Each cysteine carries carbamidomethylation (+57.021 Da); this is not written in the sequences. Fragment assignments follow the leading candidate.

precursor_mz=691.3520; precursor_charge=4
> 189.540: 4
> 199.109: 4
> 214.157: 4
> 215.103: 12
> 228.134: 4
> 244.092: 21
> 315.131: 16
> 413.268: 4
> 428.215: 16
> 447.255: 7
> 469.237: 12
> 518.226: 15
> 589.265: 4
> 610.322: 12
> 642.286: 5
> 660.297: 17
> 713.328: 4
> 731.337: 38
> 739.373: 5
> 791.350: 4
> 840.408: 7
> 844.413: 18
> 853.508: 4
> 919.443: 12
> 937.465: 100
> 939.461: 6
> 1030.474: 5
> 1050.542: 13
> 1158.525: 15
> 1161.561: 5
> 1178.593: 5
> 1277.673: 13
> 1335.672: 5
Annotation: y_4 (447.255); y_5 (610.322); y_6 (739.373); y_7 (840.408); y_8 (937.465); y_8(2+) (469.237); y_9 (1050.542); y_10 (1178.593); y_11 (1277.673); b_2 (215.103); y_8-H2O (919.443); y_10-NH3 (1161.561); PT internal (199.109); VQ internal (228.134); DQ internal (244.092); ADQ internal (315.131); IADQ internal (428.215); PTFGD internal (518.226); PTFGDA internal (589.265)
First choice: DVPTFGDAAAIADQIVQLPTEYSNVK, strong, 90%
Molecular formula: C123H192N30O42 | Precursor error: -0.8 ppm | Bonds covered: 9 of 25 | Protein's organism: Verticillium dahliae | Measured neutral mass: 2761.379 Da | Stretches of unproven order: D1-V2, P3-I15, S23-K26

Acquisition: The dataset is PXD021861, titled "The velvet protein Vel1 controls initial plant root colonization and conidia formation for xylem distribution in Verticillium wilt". Derived from Verticillium dahliae JR2. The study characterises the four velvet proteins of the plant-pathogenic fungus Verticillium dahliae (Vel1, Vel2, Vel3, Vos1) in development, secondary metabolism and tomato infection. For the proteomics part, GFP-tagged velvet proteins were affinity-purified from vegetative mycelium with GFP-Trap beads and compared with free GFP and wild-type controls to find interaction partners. Experimental condition: strain: JR2; material: mycelium; medium: potato dextrose medium; time: 72 h growth; extract: GFP-Trap affinity pull-down. The digesting enzyme was trypsin. Acquired on Q Exactive HF. Fragment m/z values are singly charged equivalents where a charge could be assigned, and as recorded otherwise.